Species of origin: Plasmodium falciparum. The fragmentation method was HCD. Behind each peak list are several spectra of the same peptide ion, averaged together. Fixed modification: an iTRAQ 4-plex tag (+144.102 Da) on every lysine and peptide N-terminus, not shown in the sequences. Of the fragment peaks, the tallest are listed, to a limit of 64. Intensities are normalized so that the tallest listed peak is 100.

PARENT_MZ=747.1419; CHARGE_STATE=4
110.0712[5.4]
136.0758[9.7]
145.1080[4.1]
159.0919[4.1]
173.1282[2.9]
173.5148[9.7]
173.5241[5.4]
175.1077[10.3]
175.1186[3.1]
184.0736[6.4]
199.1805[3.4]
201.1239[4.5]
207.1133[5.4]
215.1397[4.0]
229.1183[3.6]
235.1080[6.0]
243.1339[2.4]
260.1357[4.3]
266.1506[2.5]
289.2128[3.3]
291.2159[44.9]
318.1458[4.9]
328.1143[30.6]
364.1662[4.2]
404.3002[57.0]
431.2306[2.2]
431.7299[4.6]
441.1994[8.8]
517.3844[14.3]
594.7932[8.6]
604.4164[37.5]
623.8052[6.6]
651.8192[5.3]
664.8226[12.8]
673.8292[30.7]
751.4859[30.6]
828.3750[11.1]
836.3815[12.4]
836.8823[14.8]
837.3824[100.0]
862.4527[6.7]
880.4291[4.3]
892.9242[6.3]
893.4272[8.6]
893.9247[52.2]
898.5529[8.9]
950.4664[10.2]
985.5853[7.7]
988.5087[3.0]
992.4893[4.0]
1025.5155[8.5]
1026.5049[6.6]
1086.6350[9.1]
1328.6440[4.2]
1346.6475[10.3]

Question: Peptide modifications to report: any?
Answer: Negative.

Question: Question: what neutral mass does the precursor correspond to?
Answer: With 1.00728 as the proton mass, (m/z − 1.00728) × 4 = 2984.538 Da.

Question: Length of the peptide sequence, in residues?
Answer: 22 residues long.

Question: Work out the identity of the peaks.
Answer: 291.2159 = y1 +K; 404.3002 = y2 +I; 517.3844 = y3 +I; 604.4164 = y4 +S; 751.4859 = y5 +F; 898.5529 = y6 +F; 985.5853 = y7 +S; 1086.6350 = y8 +T; 260.1357 = b1 +D; 862.4527 = b5; 431.7299 = b5++; 1025.5155 = b6 +Y; 594.7932 = b7++ +Y; 1346.6475 = b9 +GT; 673.8292 = b9++; 837.3824 = b12++ +PDD; 893.9247 = b13++ +L; 950.4664 = b14++ +I; 1328.6440 = b9-H2O; 664.8226 = b9-H2O++; 828.3750 = b12-H2O++; 173.1282 = int(SI-CO); 201.1239 = int(SI); 207.1133 = int(SF-CO); 215.1397 = int(IT); 229.1183 = int(DL); 235.1080 = int(SF); 328.1143 = int(PDD); 441.1994 = int(PDDL); 136.0758 = imm. Y; 145.1080 = tag ion; 1026.5049 = b6 M+1

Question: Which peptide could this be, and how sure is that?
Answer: DNKSEYYGTPDDLITSFFSIIK, 99%

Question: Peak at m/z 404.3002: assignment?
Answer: The m/z 404.3002 peak is y2, meaning the last 2 residues (IK), charge 1+.

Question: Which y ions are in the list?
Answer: y1, y2, y3, y4, y5, y6, y7 and y8.

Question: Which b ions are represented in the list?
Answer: b1, b5, b6, b7, b9, b12, b13 and b14.